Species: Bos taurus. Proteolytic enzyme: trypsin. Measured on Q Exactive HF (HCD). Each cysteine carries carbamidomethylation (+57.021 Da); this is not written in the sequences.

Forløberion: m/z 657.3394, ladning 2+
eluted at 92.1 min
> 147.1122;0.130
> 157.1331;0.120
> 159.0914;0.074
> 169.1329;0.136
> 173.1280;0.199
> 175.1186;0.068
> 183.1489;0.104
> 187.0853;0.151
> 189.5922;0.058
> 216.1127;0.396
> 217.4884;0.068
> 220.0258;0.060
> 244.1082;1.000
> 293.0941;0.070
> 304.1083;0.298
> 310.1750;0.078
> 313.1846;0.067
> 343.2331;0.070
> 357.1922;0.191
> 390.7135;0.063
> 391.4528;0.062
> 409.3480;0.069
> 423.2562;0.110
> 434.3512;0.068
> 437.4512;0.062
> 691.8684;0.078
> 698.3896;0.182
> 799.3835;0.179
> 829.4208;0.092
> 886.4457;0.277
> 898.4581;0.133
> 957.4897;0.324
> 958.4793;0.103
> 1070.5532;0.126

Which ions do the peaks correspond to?
- 147.1122: y1
- 159.0914: immonium W
- 216.1127: a2
- 244.1082: b2
- 310.1750: y2
- 357.1922: b3
- 423.2562: y3
- 698.3896: y6
- 829.4208: y7
- 886.4457: y8
- 957.4897: y9
- 1070.5532: y10

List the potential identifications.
{"GWLAGMGFALYK": 0.99}